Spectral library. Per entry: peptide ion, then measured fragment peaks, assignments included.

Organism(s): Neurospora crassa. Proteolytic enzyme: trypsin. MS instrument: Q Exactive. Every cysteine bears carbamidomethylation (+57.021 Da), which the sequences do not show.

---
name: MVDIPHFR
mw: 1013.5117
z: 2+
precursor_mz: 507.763
mass: [101.072, 102.055, 104.054, 110.072, 112.088, 115.087, 120.081, 129.103, 130.087, 136.076, 143.118, 147.113, 158.101, 166.062, 171.113, 173.129, 175.119, 182.081, 183.113, 183.149, 185.165, 193.097, 199.181, 201.124, 203.122, 207.126, 211.144, 213.160, 215.103, 218.150, 226.119, 227.176, 230.127, 231.117, 235.120, 265.119, 278.654, 283.143, 285.135, 295.165, 296.135, 305.161, 322.189, 323.187, 329.183, 346.144, 367.245, 399.214, 442.220, 459.252, 496.272, 539.274, 556.300, 602.350, 633.311, 651.366, 652.357, 669.385, 717.373, 725.370, 767.381, 784.411, 816.443, 883.485]
relInt: [5, 4, 51, 19, 6, 3, 26, 33, 8, 22, 4, 11, 47, 8, 5, 33, 30, 4, 3, 8, 18, 6, 4, 25, 97, 5, 6, 13, 5, 3, 6, 3, 4, 24, 33, 4, 10, 3, 4, 7, 7, 4, 10, 3, 3, 43, 4, 5, 9, 17, 3, 20, 100, 4, 3, 4, 3, 49, 6, 5, 4, 38, 4, 9]
ann: [null, null, "immonium M", "immonium H", "immonium R-NH3", null, "immonium F", null, null, null, null, null, null, null, null, null, "y1+", null, null, "int IP-CO", null, null, null, null, "a2+", "int PH-CO", "int IP", null, "int VD", null, null, null, null, "b2+", "int PH", null, "y4++", null, "int HF", null, null, "y2-NH3+", "y2+", null, null, "b3+", null, null, "y3-NH3+", "y3+", null, "y4-NH3+", "y4+", null, null, null, "y5-NH3+", "y5+", null, null, "y6-NH3+", "y6+", null, "y7+"]
Match probability: 99%